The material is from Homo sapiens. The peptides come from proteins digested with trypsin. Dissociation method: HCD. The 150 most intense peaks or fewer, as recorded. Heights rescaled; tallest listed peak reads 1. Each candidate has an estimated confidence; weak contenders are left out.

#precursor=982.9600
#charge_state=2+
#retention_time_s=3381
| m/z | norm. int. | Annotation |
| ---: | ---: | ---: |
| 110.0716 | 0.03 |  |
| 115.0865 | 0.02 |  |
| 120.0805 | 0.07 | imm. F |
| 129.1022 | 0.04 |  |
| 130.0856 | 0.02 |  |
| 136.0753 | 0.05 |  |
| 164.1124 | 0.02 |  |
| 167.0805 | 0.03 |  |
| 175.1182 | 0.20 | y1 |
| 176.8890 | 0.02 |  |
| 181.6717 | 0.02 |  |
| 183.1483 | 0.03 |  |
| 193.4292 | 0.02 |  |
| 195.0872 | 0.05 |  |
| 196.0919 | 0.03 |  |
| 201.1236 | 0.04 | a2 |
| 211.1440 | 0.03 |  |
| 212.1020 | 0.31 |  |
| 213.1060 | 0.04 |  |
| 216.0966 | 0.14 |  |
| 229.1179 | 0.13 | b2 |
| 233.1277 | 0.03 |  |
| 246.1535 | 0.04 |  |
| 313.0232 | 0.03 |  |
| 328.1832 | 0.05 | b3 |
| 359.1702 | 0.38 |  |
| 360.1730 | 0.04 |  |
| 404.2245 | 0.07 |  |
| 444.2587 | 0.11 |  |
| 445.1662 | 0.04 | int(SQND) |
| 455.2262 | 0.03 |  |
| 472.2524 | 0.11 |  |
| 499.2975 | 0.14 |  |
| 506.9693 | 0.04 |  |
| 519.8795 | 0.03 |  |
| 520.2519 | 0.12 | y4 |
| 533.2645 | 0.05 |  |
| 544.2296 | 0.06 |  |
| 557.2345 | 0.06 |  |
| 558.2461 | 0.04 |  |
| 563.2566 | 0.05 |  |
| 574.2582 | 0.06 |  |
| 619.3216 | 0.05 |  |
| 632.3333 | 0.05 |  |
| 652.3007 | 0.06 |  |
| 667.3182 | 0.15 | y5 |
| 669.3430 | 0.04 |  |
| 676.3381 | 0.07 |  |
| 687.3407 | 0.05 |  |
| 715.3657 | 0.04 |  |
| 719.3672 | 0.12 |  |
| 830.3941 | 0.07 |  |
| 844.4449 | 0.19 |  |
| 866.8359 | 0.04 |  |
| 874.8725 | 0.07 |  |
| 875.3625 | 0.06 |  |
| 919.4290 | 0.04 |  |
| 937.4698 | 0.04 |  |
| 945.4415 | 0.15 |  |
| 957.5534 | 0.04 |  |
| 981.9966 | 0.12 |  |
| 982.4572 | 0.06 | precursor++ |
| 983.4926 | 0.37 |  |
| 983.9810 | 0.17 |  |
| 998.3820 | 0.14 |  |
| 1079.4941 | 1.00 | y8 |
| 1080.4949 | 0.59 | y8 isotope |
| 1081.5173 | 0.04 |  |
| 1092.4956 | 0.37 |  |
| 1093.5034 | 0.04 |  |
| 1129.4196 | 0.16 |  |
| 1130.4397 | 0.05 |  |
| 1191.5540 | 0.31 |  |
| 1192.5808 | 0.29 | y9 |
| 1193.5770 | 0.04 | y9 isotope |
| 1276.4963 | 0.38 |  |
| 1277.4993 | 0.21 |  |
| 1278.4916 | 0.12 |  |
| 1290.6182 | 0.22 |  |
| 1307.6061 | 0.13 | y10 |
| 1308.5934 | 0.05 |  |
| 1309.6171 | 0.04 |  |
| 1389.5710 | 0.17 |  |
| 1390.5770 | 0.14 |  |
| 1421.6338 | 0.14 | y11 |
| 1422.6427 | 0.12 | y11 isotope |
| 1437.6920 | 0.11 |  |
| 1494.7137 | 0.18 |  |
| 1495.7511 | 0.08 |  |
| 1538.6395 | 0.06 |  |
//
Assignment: IDVSQNDLPWEFMVDR selected as M+1 (0.85)
Chemical formula: C87H130N22O28S | Calculated mass: 1962.9146 Da | Share of listed intensity explained: 31% | Protein match: Thioredoxin domain-containing protein 11 (TXNDC11, Q6PKC3) | Location: 746-761 | Order not fixed by the main ion series: I1-D2, S4-Q5, P9-E11, M13-D15